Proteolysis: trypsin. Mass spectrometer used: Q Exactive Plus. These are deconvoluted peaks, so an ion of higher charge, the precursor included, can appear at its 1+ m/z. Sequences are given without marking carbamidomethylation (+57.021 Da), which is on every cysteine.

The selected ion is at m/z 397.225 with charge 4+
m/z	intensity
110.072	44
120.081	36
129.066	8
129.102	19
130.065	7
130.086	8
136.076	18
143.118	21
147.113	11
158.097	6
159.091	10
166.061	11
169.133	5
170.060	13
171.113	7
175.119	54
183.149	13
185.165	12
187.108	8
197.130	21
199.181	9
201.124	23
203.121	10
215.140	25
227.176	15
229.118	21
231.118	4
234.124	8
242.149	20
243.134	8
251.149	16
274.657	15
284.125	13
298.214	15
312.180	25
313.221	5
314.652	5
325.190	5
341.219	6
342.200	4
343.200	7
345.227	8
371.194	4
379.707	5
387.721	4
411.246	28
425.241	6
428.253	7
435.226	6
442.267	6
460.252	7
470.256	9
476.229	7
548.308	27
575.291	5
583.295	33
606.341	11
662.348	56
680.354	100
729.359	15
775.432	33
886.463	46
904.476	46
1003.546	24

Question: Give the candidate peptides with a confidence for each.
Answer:
1. AGLVELVEINHVHR, 99%

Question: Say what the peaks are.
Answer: 110.072 immonium H; 129.066 b2; 143.118 int. GL-CO; 171.113 int. GL; 175.119 y1; 201.124 int. VE-CO; 215.140 int. EL-CO; 229.118 int. VE; 242.149 b3; 243.134 int. EL; 274.657 y4++; 312.180 y2; 313.221 a4; 341.219 b4; 342.200 int. LVE; 379.707 y6-NH3++; 411.246 y3; 442.267 a5; 470.256 b5; 548.308 y4; 662.348 y5; 775.432 y6; 886.463 y7-H2O; 904.476 y7; 1003.546 y8

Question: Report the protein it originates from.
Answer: Spermidine N(1)-acetyltransferase (DM877_18520, A0A4Q2E7V6), residues 69 to 82 (shared; other genes: 6).

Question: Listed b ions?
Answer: b2, b3, b4 and b5.

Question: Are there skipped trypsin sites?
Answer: None present.

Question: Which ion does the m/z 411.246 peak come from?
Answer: m/z 411.246 represents y3, namely the last 3 residues (VHR), charge 1+.